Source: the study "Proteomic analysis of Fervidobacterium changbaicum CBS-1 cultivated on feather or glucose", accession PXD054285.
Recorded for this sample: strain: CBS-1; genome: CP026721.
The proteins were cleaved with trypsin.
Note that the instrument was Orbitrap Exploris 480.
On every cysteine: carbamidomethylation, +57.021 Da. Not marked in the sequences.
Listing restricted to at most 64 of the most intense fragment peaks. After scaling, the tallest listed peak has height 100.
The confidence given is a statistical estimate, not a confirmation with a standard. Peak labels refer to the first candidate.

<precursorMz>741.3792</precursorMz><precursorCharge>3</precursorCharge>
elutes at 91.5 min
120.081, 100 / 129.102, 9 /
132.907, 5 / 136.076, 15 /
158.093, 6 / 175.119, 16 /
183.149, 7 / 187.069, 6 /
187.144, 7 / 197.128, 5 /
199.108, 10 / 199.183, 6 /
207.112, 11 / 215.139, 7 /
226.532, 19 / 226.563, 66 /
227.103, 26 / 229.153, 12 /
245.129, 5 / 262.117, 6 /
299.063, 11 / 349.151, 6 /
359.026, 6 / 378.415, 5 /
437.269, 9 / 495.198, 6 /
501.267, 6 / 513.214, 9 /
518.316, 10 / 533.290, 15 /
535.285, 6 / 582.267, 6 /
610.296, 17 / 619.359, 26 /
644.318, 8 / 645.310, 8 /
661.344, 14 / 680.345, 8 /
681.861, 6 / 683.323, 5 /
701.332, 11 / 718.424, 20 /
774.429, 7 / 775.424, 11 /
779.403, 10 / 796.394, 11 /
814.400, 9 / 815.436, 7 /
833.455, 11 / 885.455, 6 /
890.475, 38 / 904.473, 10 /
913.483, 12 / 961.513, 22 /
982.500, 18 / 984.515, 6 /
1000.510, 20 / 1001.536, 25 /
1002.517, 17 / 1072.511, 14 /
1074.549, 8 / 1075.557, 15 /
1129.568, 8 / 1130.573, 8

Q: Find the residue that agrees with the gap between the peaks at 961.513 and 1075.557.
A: A difference of 114.044 is observed; it matches asparagine (N), residue mass 114.043.

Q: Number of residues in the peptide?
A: Peptide length = 20 residues.

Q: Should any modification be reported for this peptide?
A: No, none.

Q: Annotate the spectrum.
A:
y(1): 175.119
y(4): 518.316
y(5): 619.359
y(6): 718.424
y(7): 833.455
y(8): 890.475
y(9): 961.513
y(10): 1075.557
b(2): 215.139
b(6): 701.332
b(8): 913.483
b(9): 1000.510
y(1)-NH3: 158.093
y(7)-H2O: 815.436
b(2)-H2O: 197.128
b(7)-H2O: 796.394
b(9)-H2O: 982.500
b(10)-H2O: 1129.568
a(2): 187.144
int FN: 262.117
int SFN: 349.151
immonium F: 120.081
b(10)-H2O M+1: 1130.573

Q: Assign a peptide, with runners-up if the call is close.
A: ITFDHSIVSFNAGDVTMIVR
Chance of being right: 99%
Not ruled out: none found

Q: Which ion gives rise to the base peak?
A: The ion immonium F accounts for m/z 120.081: the immonium ion of phenylalanine.